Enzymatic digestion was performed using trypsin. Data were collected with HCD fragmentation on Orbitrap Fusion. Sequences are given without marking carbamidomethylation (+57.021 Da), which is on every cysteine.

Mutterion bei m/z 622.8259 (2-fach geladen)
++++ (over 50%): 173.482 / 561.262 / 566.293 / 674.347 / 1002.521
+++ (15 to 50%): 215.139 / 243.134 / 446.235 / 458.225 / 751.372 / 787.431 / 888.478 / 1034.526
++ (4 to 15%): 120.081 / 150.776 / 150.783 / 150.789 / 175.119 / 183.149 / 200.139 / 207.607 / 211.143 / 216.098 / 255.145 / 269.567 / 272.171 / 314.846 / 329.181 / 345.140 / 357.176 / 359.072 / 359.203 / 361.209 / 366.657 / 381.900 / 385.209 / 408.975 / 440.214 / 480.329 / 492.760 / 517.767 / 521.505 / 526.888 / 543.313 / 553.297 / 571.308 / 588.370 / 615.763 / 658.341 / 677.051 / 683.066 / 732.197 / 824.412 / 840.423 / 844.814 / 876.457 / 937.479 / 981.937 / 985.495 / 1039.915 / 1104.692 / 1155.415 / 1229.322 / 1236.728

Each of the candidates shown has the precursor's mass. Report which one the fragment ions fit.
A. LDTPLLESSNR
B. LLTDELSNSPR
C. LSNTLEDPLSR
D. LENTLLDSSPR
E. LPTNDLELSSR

LENTLLDSSPR, candidate D. How many b and y ions match? 2 for A, 4 for B, 3 for C, 13 for D and 5 for E.

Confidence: 99%
Peak assignments:
y(1) 175.119
y(2) 272.171
y(3) 359.203
y(4) 446.235
y(5) 561.262
y(6) 674.347
y(7) 787.431
y(8) 888.478
y(9) 1002.521
b(2) 243.134
b(3) 357.176
b(4) 458.225
b(5) 571.308
y(2)-NH3 255.145
y(7)-H2O++ 385.209
y(9)-NH3 985.495
y(9)-H2O++ 492.760
b(4)-H2O 440.214
b(5)-H2O 553.297
a(2) 215.139
a(3) 329.181
a(5) 543.313
internal NT 216.098
internal ENT 345.140